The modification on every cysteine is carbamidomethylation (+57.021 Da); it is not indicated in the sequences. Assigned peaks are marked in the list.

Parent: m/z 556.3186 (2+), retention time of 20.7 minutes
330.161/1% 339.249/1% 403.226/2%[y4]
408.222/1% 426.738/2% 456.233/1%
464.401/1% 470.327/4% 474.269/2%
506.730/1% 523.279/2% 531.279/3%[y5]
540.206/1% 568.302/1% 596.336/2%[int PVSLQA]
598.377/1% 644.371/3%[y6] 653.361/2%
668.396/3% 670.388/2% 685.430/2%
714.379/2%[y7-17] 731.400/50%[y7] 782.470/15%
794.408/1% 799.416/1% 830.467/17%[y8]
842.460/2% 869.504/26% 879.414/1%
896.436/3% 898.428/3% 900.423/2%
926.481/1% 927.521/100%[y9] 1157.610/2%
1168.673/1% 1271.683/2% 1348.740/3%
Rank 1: ALPVSLQAGQK, confident
PTMs: none | Calculated mass: 1110.6397 Da | Intensity explained: 67% | Termini: one end was not made by the enzyme | Order taken from the database: A1-L2, A8-K11

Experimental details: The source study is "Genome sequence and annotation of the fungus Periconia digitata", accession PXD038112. In terms of species, the sample is from Periconia digitata. Recorded for this sample: strain: Y3 (CNCM I-4278); material: mycelium. The digesting enzyme was trypsin. Run on timsTOF Pro.